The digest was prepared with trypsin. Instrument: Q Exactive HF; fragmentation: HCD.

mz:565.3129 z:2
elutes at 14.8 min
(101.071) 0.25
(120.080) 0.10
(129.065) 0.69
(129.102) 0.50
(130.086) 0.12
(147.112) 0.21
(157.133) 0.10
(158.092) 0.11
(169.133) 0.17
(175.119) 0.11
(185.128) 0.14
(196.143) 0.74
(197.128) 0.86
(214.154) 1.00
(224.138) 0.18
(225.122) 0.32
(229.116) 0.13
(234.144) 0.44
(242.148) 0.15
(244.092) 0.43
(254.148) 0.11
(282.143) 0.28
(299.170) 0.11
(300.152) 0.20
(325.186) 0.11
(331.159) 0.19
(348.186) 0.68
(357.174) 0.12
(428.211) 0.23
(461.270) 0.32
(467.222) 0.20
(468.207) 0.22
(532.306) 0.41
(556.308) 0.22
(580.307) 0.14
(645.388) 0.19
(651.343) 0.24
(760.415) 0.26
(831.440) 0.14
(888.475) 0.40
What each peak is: 101.071 (a(1)+); 129.065 (GA internal); 129.102 (y(1)-H2O+); 130.086 (y(1)-NH3+); 147.112 (y(1)+); 157.133 (LA-CO internal); 185.128 (LA internal); 214.154 (a(2)+); 224.138 (b(2)-H2O+); 225.122 (b(2)-NH3+); 229.116 (DL internal); 234.144 (y(2)+); 242.148 (b(2)+); 244.092 (GAD internal); 282.143 (b(3)-NH3+); 299.170 (b(3)+); 300.152 (ADL internal); 331.159 (y(3)-NH3+); 348.186 (y(3)+); 357.174 (IGAD internal); 461.270 (y(4)+); 467.222 (b(5)-H2O+); 468.207 (b(5)-NH3+); 532.306 (y(5)+); 556.308 (precursor-H2O++); 580.307 (b(6)-H2O+); 645.388 (y(6)+); 651.343 (b(7)-H2O+); 760.415 (y(7)+); 888.475 (y(9)+)
Possible peptides:
1. QIGADLAINSK (99%)
Mods: none; Calculated mass: 1128.6139 Da; Matched intensity: 77%; Bonds covered: 9 of 10; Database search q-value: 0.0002; Measured neutral mass: 1128.611 Da